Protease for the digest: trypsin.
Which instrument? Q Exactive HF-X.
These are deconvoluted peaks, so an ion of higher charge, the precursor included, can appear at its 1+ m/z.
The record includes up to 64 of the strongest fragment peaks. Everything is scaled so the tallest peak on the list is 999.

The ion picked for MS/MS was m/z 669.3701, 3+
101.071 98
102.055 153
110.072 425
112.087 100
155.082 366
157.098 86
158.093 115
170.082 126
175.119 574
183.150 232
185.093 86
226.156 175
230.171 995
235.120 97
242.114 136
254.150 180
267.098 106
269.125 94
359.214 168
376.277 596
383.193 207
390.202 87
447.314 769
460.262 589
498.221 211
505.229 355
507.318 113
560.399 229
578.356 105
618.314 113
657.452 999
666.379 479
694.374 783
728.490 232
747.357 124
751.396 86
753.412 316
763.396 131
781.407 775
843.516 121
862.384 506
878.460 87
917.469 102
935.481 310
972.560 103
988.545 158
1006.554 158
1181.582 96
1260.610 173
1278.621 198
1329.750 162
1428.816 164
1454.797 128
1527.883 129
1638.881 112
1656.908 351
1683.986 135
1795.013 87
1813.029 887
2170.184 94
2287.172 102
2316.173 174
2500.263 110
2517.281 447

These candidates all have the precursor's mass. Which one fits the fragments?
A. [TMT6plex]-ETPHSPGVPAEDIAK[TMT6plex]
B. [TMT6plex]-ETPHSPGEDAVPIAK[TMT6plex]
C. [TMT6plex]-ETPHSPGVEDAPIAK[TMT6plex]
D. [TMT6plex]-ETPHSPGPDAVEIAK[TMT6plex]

C = [TMT6plex]-ETPHSPGVEDAPIAK[TMT6plex].

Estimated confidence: confident
Ion assignments:
657.452  y4
230.171  tag ion
694.374  b4
781.407  b5
447.314  y2
376.277  y1
460.262  b2
666.379  a4
110.072  imm H
155.082  int(PG)
753.412  a5
935.481  b7
728.490  y5
560.399  y3
498.221  int(PGVED)
383.193  int(PGVE)
1278.621  b10
254.150  int(PGV)
1260.610  b10-H2O
359.214  b1
102.055  imm E
242.114  int(SPG)
763.396  b5-H2O
843.516  y6
972.560  y7
917.469  b7-H2O
235.120  int(PH)
878.460  b6
185.093  int(SP)
157.098  int(GV)